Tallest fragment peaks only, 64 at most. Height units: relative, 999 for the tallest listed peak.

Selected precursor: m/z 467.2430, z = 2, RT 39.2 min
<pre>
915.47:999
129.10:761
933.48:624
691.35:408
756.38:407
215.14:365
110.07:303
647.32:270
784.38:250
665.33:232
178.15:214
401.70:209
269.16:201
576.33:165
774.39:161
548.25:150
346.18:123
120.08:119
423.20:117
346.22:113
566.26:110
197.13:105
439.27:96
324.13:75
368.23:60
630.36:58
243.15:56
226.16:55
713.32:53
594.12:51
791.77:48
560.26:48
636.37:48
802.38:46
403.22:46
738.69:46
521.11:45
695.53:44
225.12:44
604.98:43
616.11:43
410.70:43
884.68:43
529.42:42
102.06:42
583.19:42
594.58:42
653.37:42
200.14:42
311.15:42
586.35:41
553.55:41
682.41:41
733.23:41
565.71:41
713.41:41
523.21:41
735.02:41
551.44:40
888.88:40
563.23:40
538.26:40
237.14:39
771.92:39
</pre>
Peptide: EIDHAVHL
Certainty: 0.99
Mods: none
Calculated mass: 932.4716 Da
Cleavages seen: 6 of 7
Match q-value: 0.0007
From protein: Methionine aminopeptidase 1 (METAP1, P53582)
Residues: 165-172
Species: Homo sapiens
Precursor neutral mass: 932.471 Da
Ion assignments:
<pre>
915.47:999 = ?
129.10:761 = ?
933.48:624 = p
691.35:408 = y6
756.38:407 = ?
215.14:365 = a2
110.07:303 = imm(H)
647.32:270 = b6-H2O
784.38:250 = b7-H2O
665.33:232 = b6
178.15:214 = ?
401.70:209 = b7 2+
269.16:201 = y2
576.33:165 = y5
774.39:161 = a7
548.25:150 = b5-H2O
346.18:123 = y6 2+
120.08:119 = ?
423.20:117 = internal DHAV
346.22:113 = ?
566.26:110 = b5
197.13:105 = ?
439.27:96 = y4
324.13:75 = internal DHA
368.23:60 = y3
630.36:58 = ?
243.15:56 = ?
226.16:55 = ?
713.32:53 = ?
594.12:51 = ?
791.77:48 = ?
560.26:48 = ?
636.37:48 = ?
802.38:46 = b7
403.22:46 = ?
738.69:46 = ?
521.11:45 = ?
695.53:44 = ?
225.12:44 = b2-H2O
604.98:43 = ?
616.11:43 = ?
410.70:43 = ?
884.68:43 = ?
529.42:42 = ?
102.06:42 = a1
583.19:42 = ?
594.58:42 = ?
653.37:42 = ?
200.14:42 = ?
311.15:42 = ?
586.35:41 = ?
553.55:41 = ?
682.41:41 = ?
733.23:41 = ?
565.71:41 = ?
713.41:41 = ?
523.21:41 = ?
735.02:41 = ?
551.44:40 = ?
888.88:40 = ?
563.23:40 = ?
538.26:40 = a5
237.14:39 = ?
771.92:39 = ?
</pre>

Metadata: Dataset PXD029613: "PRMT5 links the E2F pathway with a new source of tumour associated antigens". The sample was obtained from Homo sapiens. Sample conditions: strain: HCT116; material: colon cancer cells. Digestion protocol: none (no protease). The spectra were recorded on Orbitrap Fusion Lumos.